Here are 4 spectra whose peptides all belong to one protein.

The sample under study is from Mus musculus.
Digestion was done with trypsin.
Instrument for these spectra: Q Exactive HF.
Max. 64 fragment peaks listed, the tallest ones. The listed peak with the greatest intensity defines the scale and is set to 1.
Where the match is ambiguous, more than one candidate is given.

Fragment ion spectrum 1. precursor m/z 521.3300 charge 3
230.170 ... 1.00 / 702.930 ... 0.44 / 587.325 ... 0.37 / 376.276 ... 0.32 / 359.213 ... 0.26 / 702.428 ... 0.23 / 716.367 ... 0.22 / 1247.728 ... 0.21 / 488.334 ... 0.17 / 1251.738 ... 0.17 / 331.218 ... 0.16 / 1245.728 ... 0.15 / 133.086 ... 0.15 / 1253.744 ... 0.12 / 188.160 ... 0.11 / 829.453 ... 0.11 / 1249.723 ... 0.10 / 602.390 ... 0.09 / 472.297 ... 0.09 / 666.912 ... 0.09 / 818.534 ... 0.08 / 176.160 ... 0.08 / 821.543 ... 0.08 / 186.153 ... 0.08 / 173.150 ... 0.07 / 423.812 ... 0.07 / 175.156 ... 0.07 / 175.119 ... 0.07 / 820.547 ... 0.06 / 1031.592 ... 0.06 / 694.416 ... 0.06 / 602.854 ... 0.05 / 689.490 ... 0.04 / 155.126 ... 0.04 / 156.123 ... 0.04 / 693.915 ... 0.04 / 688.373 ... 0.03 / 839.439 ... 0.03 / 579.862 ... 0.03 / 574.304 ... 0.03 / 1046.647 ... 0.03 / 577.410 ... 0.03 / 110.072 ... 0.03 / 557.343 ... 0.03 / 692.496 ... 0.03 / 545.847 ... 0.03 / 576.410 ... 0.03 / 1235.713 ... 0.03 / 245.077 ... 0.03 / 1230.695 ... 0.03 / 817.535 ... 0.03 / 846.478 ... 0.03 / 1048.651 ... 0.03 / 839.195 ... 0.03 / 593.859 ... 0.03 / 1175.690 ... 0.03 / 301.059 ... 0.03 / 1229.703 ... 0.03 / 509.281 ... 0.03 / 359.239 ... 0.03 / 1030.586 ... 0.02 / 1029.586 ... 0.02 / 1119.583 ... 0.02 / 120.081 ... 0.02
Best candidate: [TMT6plex]-ELDELK[TMT6plex]K[TMT6plex] - 99%
Marked peaks:
cleaved tag	230.17
a1	331.22
b1	359.21
y1	376.28
y3²⁺	423.81
b2	472.30
y4²⁺	488.33
y5²⁺	545.85
b3	587.33
b6²⁺	593.86
y6²⁺	602.39
a4	688.37
b4	716.37
b5	829.45

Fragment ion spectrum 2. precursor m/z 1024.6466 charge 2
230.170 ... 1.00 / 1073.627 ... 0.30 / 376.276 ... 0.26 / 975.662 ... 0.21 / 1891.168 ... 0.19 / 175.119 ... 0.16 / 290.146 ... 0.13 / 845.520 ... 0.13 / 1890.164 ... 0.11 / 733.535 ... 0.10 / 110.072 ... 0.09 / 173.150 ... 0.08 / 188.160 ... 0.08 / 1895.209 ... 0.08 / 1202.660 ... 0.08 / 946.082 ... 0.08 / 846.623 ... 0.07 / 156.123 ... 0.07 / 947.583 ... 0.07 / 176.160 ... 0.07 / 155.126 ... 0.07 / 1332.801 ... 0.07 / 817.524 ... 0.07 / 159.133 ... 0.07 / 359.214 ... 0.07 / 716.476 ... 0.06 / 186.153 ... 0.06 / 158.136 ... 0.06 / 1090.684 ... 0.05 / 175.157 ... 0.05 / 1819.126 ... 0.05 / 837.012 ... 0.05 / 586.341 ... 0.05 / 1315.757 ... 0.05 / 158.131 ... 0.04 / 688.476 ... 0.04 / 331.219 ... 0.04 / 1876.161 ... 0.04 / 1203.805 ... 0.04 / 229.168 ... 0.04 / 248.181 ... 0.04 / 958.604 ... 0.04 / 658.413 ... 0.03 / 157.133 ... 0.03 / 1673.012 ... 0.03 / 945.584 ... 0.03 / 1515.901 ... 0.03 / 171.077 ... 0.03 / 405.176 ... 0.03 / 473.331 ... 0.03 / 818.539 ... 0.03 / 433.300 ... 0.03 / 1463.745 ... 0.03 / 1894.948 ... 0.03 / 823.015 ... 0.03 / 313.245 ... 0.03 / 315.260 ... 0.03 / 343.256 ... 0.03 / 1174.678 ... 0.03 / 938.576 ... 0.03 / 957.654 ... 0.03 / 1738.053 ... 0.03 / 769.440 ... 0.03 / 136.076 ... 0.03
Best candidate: [TMT6plex]-EK[TMT6plex]ELDELK[TMT6plex]K[TMT6plex] - 99%
Marked peaks:
cleaved tag	230.17
a1	331.22
b1	359.21
y1	376.28
a2	688.48
b2	716.48
y2	733.54
a3	817.52
b8²⁺	837.01
b3	845.52
y3	846.62
y4-H2O	957.65
b4	958.60
y4	975.66
b5	1073.63
y5	1090.68
a6	1174.68
b6	1202.66
b7	1315.76
y7	1332.80
b8	1673.01

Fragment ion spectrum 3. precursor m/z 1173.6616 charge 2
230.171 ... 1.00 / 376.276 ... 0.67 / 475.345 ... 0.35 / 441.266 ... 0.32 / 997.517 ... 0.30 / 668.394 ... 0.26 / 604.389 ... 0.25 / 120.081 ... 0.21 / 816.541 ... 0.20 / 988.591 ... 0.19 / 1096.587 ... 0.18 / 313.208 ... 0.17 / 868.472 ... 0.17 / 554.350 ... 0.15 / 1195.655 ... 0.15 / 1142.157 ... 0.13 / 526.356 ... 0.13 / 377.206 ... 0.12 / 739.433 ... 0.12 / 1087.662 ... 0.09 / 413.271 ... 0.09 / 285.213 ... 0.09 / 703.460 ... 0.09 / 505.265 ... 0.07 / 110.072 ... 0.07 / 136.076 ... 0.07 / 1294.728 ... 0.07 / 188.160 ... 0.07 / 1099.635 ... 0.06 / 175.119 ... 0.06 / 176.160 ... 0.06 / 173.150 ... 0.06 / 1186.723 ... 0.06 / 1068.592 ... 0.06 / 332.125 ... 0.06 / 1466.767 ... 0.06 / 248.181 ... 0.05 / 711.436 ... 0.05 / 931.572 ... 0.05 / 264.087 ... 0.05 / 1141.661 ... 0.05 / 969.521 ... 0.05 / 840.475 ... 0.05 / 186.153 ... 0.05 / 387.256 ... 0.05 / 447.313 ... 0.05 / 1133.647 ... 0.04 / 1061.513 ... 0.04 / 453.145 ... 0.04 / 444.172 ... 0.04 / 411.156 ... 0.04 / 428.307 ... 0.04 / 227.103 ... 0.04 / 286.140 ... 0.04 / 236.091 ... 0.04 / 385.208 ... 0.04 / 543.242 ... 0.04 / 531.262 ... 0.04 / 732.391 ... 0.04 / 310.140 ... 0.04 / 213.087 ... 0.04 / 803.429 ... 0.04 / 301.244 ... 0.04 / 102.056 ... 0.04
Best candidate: [TMT6plex]-M[Oxidation]QINAEEVVVGDLVEVK[TMT6plex] - 99%
Marked peaks:
Imm-E	102.06
cleaved tag	230.17
int. GDL	286.14
y1	376.28
b1	377.21
int. VGDL	385.21
b2-CH4SO	441.27
int. NAEE	444.17
y2	475.35
b2	505.27
b3-CH4SO	554.35
y3	604.39
b4-CH4SO	668.39
y4	703.46
b4	732.39
b5-CH4SO	739.43
b5	803.43
y5	816.54
b6-CH4SO	868.47
y6	931.57
y7	988.59
b7-CH4SO	997.52
b7	1061.51
y8	1087.66
b8-CH4SO	1096.59
prec-CH4SO²⁺	1141.66
y9	1186.72
b9-CH4SO	1195.66
b10-CH4SO	1294.73
b12-CH4SO	1466.77

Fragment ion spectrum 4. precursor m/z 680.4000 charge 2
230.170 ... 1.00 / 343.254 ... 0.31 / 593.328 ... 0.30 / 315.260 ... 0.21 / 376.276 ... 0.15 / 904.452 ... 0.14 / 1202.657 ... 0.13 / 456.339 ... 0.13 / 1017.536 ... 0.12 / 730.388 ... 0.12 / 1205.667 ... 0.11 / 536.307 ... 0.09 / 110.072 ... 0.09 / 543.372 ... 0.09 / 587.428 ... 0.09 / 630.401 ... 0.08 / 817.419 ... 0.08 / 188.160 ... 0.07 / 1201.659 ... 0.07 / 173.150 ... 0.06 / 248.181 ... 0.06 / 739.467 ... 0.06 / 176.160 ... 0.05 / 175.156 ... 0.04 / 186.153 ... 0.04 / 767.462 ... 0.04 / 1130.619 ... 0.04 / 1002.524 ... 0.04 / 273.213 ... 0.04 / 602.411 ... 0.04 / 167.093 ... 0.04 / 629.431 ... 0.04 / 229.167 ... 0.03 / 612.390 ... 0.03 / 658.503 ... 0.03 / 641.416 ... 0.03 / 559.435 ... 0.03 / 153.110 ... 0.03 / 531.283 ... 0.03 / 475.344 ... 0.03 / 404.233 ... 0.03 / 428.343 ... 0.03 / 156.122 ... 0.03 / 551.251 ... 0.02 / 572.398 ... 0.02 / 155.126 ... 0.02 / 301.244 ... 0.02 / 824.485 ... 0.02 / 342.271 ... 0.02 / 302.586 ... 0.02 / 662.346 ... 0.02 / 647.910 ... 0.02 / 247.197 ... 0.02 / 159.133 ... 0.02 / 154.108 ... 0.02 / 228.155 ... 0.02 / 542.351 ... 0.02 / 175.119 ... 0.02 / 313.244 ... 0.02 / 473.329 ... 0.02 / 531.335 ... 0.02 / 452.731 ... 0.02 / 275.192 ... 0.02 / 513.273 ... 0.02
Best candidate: [TMT6plex]-IISSHGC[Carbamidomethyl]K[TMT6plex] - 99%
Marked peaks:
Imm-H	110.07
cleaved tag	230.17
a1	315.26
b1	343.25
y1	376.28
a2	428.34
y6²⁺	452.73
b2	456.34
y2	536.31
b3	543.37
y3	593.33
a4	602.41
b4-H2O	612.39
b4	630.40
y4	730.39
a5	739.47
b5	767.46
y5	817.42
b6	824.49
y6	904.45
y7	1017.54

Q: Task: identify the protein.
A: Sodium/potassium-transporting ATPase subunit alpha-2 (Atp1a2, Q6PIE5).

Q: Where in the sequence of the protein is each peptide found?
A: EKELDELKK (27-35), ELDELKK (29-35), MQINAEEVVVGDLVEVK (176-192), IISSHGCK (203-210).

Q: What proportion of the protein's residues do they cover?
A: 34 of 1020 residues (3%).